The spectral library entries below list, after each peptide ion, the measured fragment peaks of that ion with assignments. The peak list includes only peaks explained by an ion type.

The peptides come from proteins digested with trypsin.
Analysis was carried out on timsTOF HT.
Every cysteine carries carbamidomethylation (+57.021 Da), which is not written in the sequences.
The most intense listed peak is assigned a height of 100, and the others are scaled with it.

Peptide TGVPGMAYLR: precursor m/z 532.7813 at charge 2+
[
• 258.15 — 2 = b3
• 288.21 — 2 = y2
• 451.26 — 3 = y3
• 522.30 — 4 = y4
• 633.31 — 1 = internal-PGMAYL
• 653.34 — 7 = y5
• 710.36 — 12 = y6
• 807.42 — 100 = y7
]
Reliability: confident, 99%

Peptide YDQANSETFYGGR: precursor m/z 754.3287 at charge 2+
[
• 279.10 — 20 = b2
• 407.16 — 20 = b3
• 452.23 — 48 = y4
• 478.19 — 38 = b4
• 599.30 — 43 = y5
• 700.34 — 79 = y6
• 745.32 — 38 = p-18(2+)
• 745.82 — 45 = p-17(2+)
• 746.32 — 58 = p-17(2+) M+1
• 808.31 — 22 = b7
• 916.42 — 47 = y8
• 1012.44 — 18 = y9-18
• 1030.46 — 100 = y9
• 1101.50 — 46 = y10
• 1211.55 — 45 = y11-18
• 1229.56 — 70 = y11
]
Reliability: confident, 99%